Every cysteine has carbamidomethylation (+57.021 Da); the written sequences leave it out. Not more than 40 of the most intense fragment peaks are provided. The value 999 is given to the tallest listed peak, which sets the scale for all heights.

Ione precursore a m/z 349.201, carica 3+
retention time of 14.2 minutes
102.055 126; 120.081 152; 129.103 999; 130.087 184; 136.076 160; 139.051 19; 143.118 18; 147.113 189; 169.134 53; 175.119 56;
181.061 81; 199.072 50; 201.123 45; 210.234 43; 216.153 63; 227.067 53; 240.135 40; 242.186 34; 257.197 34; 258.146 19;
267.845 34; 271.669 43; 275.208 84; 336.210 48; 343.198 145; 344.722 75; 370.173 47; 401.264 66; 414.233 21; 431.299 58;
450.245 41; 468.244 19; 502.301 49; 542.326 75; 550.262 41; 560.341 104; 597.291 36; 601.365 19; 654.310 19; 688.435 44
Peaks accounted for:
y1	147.113
y2	275.208
y4	431.299
y4++	216.153
y5	560.341
y6	688.435
y6++	344.722
y7++	401.264
y7+++	267.845
b8++	450.245
y1-H2O	129.103
y1-NH3	130.087
y2-H2O	257.197
y5-H2O	542.326
y5-H2O++	271.669
y6-NH3++	336.210
b2-H2O	227.067
b4-H2O	468.244
b5-H2O	597.291
b6-H2O	654.310
a1	102.055
prec-H2O+++	343.198
internal-KE-H2O	240.135
internal-LK	242.186
internal-KE	258.146
internal-KEGV	414.233
Peptide: EDLKEGVKK (prob. 99%)
Mods: none | Molecular formula: C45H80N12O16 | Calculated mass: 1044.5815 Da | Intensity explained: 76% | Backbone bonds with an ion: 6 of 8 | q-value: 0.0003 | Protein's organism: Clostridioides difficile | Precursor neutral mass: 1044.581 Da | Order not fixed by the main ion series: E1-D2, G6-V7

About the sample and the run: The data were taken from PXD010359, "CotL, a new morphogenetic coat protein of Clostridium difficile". Organism of origin: Clostridioides difficile 630. Sample details: strain: 630; material: spores; extract: total spore proteins, urea 8 M. Protease: trypsin. The spectra come from Q Exactive HF, and fragmentation was by HCD.